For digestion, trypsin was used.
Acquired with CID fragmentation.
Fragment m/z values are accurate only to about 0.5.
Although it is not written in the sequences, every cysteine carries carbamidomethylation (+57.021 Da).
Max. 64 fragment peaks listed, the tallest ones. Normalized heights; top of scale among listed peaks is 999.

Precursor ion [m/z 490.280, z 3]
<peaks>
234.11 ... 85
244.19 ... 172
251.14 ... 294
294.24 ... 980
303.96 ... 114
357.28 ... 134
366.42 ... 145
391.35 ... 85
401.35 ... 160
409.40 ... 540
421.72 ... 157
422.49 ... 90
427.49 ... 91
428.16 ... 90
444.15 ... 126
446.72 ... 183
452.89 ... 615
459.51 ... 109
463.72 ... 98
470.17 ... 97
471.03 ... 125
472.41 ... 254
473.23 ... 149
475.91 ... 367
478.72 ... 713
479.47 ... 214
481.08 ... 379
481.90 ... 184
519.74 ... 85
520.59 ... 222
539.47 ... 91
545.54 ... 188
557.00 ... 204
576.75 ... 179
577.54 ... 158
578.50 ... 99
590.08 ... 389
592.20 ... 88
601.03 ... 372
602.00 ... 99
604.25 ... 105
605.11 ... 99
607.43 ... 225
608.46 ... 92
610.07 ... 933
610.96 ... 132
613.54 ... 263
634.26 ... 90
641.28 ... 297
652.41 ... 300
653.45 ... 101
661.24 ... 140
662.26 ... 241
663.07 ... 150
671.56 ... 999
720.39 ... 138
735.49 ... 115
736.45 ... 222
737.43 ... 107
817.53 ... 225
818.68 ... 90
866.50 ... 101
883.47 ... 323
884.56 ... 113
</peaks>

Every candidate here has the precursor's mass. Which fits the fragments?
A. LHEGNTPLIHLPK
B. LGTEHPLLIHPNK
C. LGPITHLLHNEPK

Option A, LHEGNTPLIHLPK. b and y ions matched to peaks: 15 for A, 4 for B and 7 for C.

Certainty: 99%
Fragment ions:
244.19: y2 +PK
357.28: y3 +L
607.43: y5 +IH
720.39: y6 +L
817.53: y7 +P
409.40: y7 2+
545.54: y10 2+ +GNT
610.07: y11 2+ +E
452.89: y12 3+ +H
251.14: b2 +LH
652.41: b6
557.00: b10 2+
613.54: b11 2+ +L
608.46: y5 isotope
653.45: b6 isotope
818.68: y7 isotope